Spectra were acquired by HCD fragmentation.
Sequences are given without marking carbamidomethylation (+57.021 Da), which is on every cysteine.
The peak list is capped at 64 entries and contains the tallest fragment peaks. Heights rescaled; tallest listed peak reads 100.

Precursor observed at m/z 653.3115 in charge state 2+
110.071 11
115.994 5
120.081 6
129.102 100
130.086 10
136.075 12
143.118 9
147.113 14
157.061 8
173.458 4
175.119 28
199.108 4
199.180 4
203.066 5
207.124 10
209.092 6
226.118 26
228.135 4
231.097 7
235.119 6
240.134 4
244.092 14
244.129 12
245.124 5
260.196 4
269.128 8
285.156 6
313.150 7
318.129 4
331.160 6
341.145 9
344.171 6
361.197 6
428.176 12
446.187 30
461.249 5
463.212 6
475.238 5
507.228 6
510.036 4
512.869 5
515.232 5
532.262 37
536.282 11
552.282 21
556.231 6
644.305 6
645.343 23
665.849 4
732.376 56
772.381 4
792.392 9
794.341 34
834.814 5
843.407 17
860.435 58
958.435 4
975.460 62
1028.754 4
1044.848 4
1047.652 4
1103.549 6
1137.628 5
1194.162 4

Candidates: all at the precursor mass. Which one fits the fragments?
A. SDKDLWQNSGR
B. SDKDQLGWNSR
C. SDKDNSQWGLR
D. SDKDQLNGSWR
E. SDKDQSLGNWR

Choice E (SDKDQSLGNWR). Matched b and y ions by option: 8 for A, 10 for B, 8 for C, 11 for D and 13 for E.

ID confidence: 99%
Peak annotations: 175.119 -> y1, 203.066 -> b2, 244.092 -> internal-DQ, 244.129 -> internal-DK, 285.156 -> internal-LGN, 313.150 -> b3-18, 331.160 -> b3, 344.171 -> y2-17, 361.197 -> y2, 428.176 -> b4-18, 446.187 -> b4, 475.238 -> y3, 515.232 -> y4-17, 532.262 -> y4, 552.282 -> y9^2+, 556.231 -> b5-18, 644.305 -> p-18^2+, 645.343 -> y5, 732.376 -> y6, 843.407 -> y7-17, 860.435 -> y7, 958.435 -> y8-17, 975.460 -> y8, 1103.549 -> y9